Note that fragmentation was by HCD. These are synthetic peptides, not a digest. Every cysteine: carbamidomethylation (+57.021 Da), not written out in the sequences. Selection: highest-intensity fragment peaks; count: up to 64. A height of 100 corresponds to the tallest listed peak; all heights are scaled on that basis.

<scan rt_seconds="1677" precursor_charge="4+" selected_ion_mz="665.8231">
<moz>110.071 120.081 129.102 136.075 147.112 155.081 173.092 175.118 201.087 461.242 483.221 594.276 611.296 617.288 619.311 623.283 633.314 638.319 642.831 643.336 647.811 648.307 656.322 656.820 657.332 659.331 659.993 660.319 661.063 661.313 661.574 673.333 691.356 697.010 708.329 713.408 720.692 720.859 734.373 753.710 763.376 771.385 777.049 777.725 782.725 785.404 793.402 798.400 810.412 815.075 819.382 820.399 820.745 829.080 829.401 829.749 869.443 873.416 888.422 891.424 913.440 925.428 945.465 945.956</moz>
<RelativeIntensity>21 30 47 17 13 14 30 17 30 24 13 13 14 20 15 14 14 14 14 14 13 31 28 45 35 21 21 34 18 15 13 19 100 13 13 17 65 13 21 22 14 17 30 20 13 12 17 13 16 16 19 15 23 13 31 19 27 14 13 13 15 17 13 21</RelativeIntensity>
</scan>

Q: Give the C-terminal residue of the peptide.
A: Lysine, i.e. K.

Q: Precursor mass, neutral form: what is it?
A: Using (m/z − 1.00728) × 4, the mass is 2659.263 Da.

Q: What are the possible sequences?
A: AENSVAAKSGGCFPGSATVHLEQGGTK - very high

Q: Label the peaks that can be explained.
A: 147.11 -> y(1), 619.31 -> y(6), 869.44 -> y(8), 642.83 -> y(13)²⁺, 691.36 -> y(14)²⁺, 461.24 -> y(14)³⁺, 873.42 -> y(17)²⁺, 673.33 -> y(20)³⁺, 697.01 -> y(21)³⁺, 720.69 -> y(22)³⁺, 753.71 -> y(23)³⁺, 782.73 -> y(24)³⁺, 820.75 -> y(25)³⁺, 201.09 -> b(2), 771.39 -> b(8), 129.10 -> y(1)-H2O, 483.22 -> b(5)-H2O, 708.33 -> b(15)-H2O²⁺, 173.09 -> a(2), 661.31 -> parent-H2O⁴⁺, 661.57 -> parent-NH3⁴⁺, 110.07 -> immonium H, 120.08 -> immonium F, 643.34 -> y(13)²⁺ M+1

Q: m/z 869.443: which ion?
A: m/z 869.443 is y(8): the last 8 residues (HLEQGGTK), charge 1+.

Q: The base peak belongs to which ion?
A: That peak, m/z 691.356, is y(14)²⁺: the last 14 residues (PGSATVHLEQGGTK), charge 2+.

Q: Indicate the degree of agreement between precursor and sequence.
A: The theoretical value, m/z 665.8238, yields a relative error of -1.0 ppm.

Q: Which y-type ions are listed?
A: y1, y6, y8, y13, y14, y17, y20, y21, y22, y23, y24 and y25.